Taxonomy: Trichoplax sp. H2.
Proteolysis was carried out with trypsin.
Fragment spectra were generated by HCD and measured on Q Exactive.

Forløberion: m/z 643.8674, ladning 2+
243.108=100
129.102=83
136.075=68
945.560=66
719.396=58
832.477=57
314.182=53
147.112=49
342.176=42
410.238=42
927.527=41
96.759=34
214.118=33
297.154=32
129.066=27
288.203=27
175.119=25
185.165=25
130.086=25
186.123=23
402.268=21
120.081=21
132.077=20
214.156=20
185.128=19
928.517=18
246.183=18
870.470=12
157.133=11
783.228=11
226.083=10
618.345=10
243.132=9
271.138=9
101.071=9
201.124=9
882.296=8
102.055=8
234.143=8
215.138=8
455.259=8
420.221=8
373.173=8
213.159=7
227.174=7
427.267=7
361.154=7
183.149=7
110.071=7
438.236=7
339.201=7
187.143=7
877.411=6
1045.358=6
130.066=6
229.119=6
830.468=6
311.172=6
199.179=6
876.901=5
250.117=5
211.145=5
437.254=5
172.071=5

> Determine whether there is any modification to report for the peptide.
Negative.

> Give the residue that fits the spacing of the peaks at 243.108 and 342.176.
A residue mass of 99.068, that of valine (V), matches the observed gap of 99.068.

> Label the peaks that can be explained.
147.112: y1 +K
246.183: y2 +V
402.268: y4 +GV
618.345: y6 +SE
719.396: y7 +T
832.477: y8 +L
945.560: y9 +L
129.066: b2 +AG
243.108: b3 +N
342.176: b4 +V
455.259: b5 +L
129.102: y1-H2O
130.086: y1-NH3
226.083: b3-NH3
437.254: b5-H2O
438.236: b5-NH3
101.071: a2
314.182: a4
427.267: a5
271.138: internal GNV
373.173: internal SEGV
102.055: immonium E

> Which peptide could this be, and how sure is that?
AGNVLLTSEGVVK, probability 99%

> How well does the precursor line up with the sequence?
Error -3.0 ppm vs. calculated m/z 643.8694.